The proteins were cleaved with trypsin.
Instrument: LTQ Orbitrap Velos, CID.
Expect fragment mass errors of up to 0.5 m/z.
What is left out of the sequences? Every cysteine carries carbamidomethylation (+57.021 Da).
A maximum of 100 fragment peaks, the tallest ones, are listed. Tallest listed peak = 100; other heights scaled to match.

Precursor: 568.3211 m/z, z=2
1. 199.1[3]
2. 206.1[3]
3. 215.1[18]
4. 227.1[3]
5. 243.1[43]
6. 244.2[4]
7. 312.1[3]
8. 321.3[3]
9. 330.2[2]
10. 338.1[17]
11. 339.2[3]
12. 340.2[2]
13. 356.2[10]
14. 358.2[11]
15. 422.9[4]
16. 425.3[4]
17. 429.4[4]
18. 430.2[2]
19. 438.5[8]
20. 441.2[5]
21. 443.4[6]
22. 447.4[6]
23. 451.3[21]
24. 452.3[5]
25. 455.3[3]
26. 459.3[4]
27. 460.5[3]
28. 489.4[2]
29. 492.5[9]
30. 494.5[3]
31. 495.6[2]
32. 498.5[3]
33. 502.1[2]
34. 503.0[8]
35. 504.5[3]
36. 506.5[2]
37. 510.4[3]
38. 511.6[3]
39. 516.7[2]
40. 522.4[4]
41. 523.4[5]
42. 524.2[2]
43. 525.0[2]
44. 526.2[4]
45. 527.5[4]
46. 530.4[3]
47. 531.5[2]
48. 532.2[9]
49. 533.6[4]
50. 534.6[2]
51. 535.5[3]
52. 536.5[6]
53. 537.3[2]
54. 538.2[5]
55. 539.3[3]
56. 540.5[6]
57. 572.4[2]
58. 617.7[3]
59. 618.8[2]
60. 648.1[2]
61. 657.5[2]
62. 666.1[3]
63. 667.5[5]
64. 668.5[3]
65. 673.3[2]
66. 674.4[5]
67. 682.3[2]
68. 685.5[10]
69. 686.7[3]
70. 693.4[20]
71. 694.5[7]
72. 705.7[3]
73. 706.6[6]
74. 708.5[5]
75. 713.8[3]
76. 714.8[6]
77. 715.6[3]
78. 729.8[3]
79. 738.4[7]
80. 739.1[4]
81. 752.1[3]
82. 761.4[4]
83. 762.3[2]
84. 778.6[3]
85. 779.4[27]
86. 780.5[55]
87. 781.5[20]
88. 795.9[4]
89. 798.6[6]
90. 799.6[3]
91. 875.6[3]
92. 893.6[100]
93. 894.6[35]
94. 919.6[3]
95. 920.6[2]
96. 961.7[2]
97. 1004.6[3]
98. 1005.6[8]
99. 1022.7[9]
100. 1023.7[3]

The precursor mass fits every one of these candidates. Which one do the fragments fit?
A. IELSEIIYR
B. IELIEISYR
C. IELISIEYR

A

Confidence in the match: 99%
Marked peaks: {"y7": 893.6, "y6": 780.5, "b2": 243.1, "y7+i": 894.6, "y3": 451.3, "y6+i": 781.5, "y5": 693.4, "a2": 215.1, "y2 or b3-18": 338.1, "b6": 685.5, "b3": 356.2, "y8": 1022.7, "y8-17": 1005.6, "y8-18(2+)": 503.0, "y5+i": 694.5, "b4": 443.4, "b6-18": 667.5, "y3+i": 452.3, "b4-18": 425.3, "y7-18": 875.6, "b6-18+i": 668.5, "y8+i": 1023.7, "y8-18": 1004.6, "b6+i": 686.7, "b5": 572.4}